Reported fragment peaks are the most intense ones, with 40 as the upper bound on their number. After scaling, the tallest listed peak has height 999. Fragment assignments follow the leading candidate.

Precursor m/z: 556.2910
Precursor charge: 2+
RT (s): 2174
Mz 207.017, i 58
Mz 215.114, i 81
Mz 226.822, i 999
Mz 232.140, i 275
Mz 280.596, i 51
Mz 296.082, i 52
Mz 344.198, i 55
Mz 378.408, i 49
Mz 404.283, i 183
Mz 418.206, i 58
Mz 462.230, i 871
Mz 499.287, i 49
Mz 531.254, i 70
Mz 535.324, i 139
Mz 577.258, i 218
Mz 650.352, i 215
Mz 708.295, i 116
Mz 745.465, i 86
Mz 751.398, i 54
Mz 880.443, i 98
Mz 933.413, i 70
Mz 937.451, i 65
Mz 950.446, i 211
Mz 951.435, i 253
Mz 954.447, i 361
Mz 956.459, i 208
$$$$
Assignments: 215.114 (y2-NH3), 232.140 (y2), 404.283 (b1), 462.230 (y4), 535.324 (b2), 577.258 (y5), 650.352 (b3), 708.295 (y6), 751.398 (b4), 880.443 (b5)
Peptide: [TMTpro]-VMDTEGR - very high
PTMs: a TMTpro tag on the N-terminus
Molecular formula: C39[13C]7H79N11[15N]2O16S
Precursor mass error: +0.9 ppm
Share of listed intensity explained: 46%
Bonds covered: 5 of 6
Protein match: Large ribosomal subunit protein bL31B (rpmE2, Q6MRL0)
Protein's organism: Bdellovibrio bacteriovorus
Observed mass: 1110.567 Da
Stretches of unproven order: G6-R7

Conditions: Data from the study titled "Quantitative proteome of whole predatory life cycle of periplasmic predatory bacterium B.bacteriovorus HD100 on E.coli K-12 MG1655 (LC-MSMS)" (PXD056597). Derived from Bdellovibrio bacteriovorus HD100. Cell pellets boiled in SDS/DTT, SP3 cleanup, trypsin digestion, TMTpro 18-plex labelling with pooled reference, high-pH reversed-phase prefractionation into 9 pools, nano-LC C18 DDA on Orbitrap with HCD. Digestion protease: trypsin. MS/MS acquired on Orbitrap Fusion Lumos.